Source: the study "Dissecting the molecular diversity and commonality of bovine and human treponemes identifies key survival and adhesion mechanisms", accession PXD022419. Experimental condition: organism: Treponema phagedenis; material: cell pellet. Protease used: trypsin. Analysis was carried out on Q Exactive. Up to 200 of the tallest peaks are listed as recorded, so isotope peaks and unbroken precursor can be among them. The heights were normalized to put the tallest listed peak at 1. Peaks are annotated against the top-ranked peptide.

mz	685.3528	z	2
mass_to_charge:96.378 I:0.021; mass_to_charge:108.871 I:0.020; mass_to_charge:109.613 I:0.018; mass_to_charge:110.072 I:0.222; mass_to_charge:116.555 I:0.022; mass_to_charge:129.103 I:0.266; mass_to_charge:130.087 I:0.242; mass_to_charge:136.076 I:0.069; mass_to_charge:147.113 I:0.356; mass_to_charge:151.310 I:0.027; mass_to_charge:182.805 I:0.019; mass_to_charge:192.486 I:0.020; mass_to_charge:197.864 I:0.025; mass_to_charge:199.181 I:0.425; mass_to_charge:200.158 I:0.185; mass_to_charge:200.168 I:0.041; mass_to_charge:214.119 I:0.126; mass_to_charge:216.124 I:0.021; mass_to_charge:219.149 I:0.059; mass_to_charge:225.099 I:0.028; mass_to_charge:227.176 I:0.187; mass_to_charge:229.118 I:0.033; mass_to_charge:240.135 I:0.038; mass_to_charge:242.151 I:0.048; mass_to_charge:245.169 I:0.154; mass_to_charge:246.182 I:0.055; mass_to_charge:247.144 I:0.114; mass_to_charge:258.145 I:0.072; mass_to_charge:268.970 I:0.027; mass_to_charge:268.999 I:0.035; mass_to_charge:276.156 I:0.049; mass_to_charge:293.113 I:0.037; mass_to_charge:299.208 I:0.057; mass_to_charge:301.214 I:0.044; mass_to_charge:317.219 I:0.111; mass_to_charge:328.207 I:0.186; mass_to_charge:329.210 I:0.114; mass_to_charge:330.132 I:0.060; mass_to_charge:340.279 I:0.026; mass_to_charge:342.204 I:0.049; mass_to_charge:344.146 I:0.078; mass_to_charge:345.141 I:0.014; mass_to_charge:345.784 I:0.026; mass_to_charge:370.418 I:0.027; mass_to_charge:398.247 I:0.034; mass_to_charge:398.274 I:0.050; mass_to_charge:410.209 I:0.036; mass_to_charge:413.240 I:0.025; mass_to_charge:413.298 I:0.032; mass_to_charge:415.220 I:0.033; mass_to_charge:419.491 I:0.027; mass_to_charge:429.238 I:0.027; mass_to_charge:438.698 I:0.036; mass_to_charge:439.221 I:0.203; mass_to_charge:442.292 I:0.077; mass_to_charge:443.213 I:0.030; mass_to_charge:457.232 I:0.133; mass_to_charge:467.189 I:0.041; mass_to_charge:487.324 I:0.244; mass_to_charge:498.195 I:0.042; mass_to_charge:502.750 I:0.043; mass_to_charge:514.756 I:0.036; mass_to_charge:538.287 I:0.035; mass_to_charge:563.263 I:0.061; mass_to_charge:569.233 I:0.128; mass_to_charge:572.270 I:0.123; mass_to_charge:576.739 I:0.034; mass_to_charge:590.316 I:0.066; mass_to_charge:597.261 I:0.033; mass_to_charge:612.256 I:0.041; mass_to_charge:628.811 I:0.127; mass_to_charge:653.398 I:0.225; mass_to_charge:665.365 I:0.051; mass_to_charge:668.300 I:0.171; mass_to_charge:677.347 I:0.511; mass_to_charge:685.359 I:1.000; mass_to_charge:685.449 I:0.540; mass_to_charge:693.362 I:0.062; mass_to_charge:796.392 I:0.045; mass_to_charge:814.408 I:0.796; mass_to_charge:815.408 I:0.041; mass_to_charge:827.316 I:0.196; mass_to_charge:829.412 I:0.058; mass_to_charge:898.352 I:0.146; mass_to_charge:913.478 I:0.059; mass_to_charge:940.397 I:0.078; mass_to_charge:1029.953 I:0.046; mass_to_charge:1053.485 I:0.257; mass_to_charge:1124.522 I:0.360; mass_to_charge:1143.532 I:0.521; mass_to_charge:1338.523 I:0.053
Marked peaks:
- 110.072: imm. H
- 129.103: y1-H2O
- 130.087: y1-NH3
- 147.113: y1
- 199.181: a2
- 225.099: int HS
- 227.176: b2
- 229.118: int ID
- 246.182: y2
- 299.208: y3-H2O
- 317.219: y3
- 330.132: int DDV
- 342.204: b3
- 344.146: int IDD
- 345.141: int SADA
- 415.220: y4-NH3
- 429.238: a4
- 439.221: b4-H2O
- 443.213: int IDDV
- 457.232: b4
- 467.189: int DDVH
- 514.756: y10++
- 538.287: b5-H2O
- 563.263: y11-H2O++
- 572.270: y11++
- 590.316: y6
- 628.811: y12++
- 665.365: a6
- 677.347: y7
- 693.362: b6
- 796.392: y8-H2O
- 814.408: y8
- 815.408: y8 M+1
- 913.478: y9
- 1053.485: b10
- 1124.522: b11
- 1143.532: y11
Match: LIDDVHSSADAVK 99%
Precursor error: +1.9 ppm
Matched intensity: 53%
Bond coverage: 10 of 12
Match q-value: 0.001
Protein match: glycerophosphodiester phosphodiesterase (glpQ, A0AAE6IW36)
Specificity: one end was not made by the enzyme